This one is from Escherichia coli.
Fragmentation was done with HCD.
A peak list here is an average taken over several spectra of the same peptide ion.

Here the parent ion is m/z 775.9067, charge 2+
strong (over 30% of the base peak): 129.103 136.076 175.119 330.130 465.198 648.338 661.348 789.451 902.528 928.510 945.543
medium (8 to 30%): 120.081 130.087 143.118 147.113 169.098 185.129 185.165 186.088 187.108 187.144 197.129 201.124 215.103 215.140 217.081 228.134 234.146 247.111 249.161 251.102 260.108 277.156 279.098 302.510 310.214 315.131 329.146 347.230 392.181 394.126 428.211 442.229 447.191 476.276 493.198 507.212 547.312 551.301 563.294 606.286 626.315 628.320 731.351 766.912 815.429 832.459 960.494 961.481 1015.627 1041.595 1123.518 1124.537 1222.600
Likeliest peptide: VDDYIIK(carb)NAELSK
P(correct): 0.99
Modified residues: carbamylation on K7; Molecular formula: C68H111N17O24; Calculated mass: 1549.7988 Da; Intensity explained: 60%; Bond coverage: 11 of 12; Species: Escherichia coli; Stretches of unproven order: V1-D2
Ion assignments: 330.130 b3, 136.076 immonium Y, 465.198 a4, 661.348 y6, 129.103 y1-H2O, 928.510 y8-NH3, 945.543 y8, 394.126 internal-DDY, 832.459 y7, 251.102 internal-DY-CO, 279.098 internal-DY, 507.212 internal-DDYI, 234.146 y2, 493.198 b4, 766.912 p-H2O++, 815.429 y7-NH3, 147.113 y1, 215.103 b2, 347.230 y3, 606.286 b5, 1041.595 y9-NH3, 187.108 a2, 392.181 internal-DYI, 476.276 y4, 277.156 internal-YI, 186.088 internal-NA, 547.312 y5, 249.161 internal-YI-CO, 315.131 internal-NAE, 130.087 y1-NH3, 201.124 internal-LS, 428.211 internal-NAEL